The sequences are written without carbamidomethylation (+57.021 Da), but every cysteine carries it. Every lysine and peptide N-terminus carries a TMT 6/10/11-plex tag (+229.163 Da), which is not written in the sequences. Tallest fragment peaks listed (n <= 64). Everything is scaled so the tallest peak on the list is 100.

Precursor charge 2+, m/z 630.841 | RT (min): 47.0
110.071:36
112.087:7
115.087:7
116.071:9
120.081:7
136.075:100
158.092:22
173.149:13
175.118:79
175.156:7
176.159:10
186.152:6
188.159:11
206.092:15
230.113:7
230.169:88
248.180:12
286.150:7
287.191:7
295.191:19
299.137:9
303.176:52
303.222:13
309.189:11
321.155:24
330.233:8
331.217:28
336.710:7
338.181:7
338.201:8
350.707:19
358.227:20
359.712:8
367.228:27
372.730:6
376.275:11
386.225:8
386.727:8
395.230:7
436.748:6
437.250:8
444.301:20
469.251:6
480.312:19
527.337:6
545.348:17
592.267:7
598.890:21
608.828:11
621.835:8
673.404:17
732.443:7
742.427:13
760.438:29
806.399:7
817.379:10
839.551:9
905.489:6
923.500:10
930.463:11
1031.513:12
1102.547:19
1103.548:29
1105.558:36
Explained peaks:
| m/z | ion |
|---|---|
| 175.118 | y1 |
| 338.181 | y2 |
| 817.379 | y6 |
| 930.463 | y7 |
| 331.217 | b1 |
| 444.301 | b2 |
| 545.348 | b3 |
| 673.404 | b4 |
| 760.438 | b5 |
| 923.500 | b6 |
| 158.092 | y1-17 |
| 321.155 | y2-17 |
| 527.337 | b3-18 |
| 742.427 | b5-18 |
| 905.489 | b6-18 |
| 303.222 | a1 |
| 732.443 | a5 |
| 621.835 | prec-18(2+) |
| 112.087 | Imm-R-17 |
| 136.075 | Imm-Y |
| 230.169 | intact tag |
Interpretation: TITQSYYR 0.99
PTMs: only the fixed ones
Matched intensity: 48%
Observed mass: 1259.667 Da
Order not shown by the fragments: none

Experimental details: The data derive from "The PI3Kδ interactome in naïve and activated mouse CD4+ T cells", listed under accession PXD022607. Organism: Mus musculus. Conditions of this sample: material: CD4+ T cell blasts; extract: streptavidin affinity purification; mixed: p110δ-AviTag vs control pull-down, unstimulated vs TCR-stimulated. Enzyme used for proteolysis: trypsin. Fragmentation by HCD; spectra measured on Q Exactive Plus.